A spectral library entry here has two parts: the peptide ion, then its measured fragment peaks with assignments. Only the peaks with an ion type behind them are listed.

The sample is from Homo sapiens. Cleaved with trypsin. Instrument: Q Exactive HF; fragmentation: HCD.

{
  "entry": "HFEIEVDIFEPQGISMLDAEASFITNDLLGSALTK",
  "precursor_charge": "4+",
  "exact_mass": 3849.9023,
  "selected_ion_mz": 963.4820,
  "mz": [120.081,129.102,130.086,147.113,201.087,215.103,226.118,227.102,229.117,248.160,277.118,283.140,285.134,316.113,331.124,361.243,396.167,396.224,414.175,432.281,444.209,519.315,527.260,576.335,614.297,656.302,689.419,727.379,755.370,771.365,802.506,842.407,852.390,870.397,917.532,955.487,965.472,983.482,1031.573,1042.492,1115.589,1130.550,1132.618,1245.706,1259.593,1296.662,1392.767,1479.798,1550.841],
  "i": [95.6,11.3,6.2,12.0,7.2,7.3,27.2,6.5,6.0,23.5,20.9,34.4,14.8,6.3,9.4,15.4,7.6,20.0,9.8,15.7,6.5,15.7,17.0,65.5,9.6,31.1,31.7,14.6,28.7,6.9,21.2,20.7,8.5,100.0,17.2,11.9,6.0,85.6,32.7,16.5,8.5,32.6,69.3,32.7,84.6,8.0,14.5,15.8,10.2],
  "ion": ["imm. F","y1-H2O","y1-NH3","y1","int AE","int VD","int PQ","int EP","int EV","y2","int FE","int PQG","b2","int DAE","int TND","y3","b3-H2O","int PQGI","b3","y4","int ITND","y5","b4","y6","int PQGISM","b5","y7","a6","b6","b13^2","y8","a7","b7-H2O","b7","y9","a8","b8-H2O","b8","y10","b18-NH3^2","y11-NH3","b9","y11","y12","b10","y25^2","y13","y14","y15"]
}
Est. probability: 0.99